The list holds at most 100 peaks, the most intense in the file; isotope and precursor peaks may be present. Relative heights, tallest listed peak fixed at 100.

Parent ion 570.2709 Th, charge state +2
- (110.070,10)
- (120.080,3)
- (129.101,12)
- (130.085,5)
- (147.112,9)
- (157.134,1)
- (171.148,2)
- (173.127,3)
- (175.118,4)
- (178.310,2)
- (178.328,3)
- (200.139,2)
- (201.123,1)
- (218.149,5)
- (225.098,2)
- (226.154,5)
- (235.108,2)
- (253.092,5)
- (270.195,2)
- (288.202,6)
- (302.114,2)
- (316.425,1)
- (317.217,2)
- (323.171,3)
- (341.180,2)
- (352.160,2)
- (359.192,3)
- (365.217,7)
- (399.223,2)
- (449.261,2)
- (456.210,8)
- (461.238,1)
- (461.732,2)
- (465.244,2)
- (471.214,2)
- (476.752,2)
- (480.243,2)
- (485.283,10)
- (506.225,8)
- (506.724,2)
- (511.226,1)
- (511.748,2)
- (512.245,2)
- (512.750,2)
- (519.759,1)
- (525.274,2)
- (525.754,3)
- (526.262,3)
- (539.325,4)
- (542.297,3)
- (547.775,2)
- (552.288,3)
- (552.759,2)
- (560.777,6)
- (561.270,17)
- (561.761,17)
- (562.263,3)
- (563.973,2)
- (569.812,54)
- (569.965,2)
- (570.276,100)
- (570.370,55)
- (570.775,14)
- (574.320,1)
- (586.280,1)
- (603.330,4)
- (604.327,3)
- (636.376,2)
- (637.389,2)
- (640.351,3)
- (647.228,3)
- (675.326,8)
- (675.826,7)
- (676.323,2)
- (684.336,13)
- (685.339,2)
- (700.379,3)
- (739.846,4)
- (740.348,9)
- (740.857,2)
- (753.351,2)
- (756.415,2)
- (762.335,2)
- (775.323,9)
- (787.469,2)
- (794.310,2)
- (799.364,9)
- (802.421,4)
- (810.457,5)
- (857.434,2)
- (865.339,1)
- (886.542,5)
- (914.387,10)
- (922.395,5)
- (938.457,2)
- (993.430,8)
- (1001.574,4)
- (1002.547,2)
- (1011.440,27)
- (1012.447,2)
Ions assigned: 147.11: y1 +K; 218.15: y2 +A; 365.22: y3 +F; 480.24: y4 +D; 684.34: y6 +GF; 799.36: y7 +D; 914.39: y8 +D; 1011.44: y9 +P; 506.23: y9^2+; 226.15: b2 +KP; 341.18: b3 +D; 456.21: b4 +D; 775.32: b7 +GFD; 922.40: b8 +F; 993.43: b9 +A; 129.10: y1-18; 130.09: y1-17; 200.14: y2-18; 201.12: y2-17; 323.17: b3-18; 561.27: precursor-18^2+; 561.76: precursor-17^2+; 647.23: PDDGFD internal; 120.08: imm(F); 506.72: y9^2+ isotope; 562.26: precursor-17^2+ isotope; 685.34: y6 isotope; 1012.45: y9 isotope
Call: KPDDGFDFAK, 99%
PTMs: none | Formula: C52H74N12O17 | Bonds covered: 8 of 9 | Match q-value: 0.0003 | Residues whose order the peaks leave open: G5-F6
Likely interfering peptide: HDVIVAADGIK, charge 2, m/z 569.32; its peaks: 253.09: b2; 317.22: y3; 352.16: b3; 465.24: b4; 574.32: y6

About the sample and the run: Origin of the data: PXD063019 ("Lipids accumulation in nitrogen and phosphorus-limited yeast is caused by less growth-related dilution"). Species listed for the study: Yarrowia lipolytica and Rhodotorula toruloides. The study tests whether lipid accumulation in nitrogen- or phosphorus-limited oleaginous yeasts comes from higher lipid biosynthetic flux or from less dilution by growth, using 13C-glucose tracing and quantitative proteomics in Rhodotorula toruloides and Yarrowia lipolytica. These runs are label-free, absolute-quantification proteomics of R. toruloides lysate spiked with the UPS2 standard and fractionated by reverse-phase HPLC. Conditions of this sample: strain: IFO0880; material: cells; method: label-free data-dependent acquisition, Orbitrap Fusion Lumos. Proteolysis: trypsin. Fragmentation | HCD.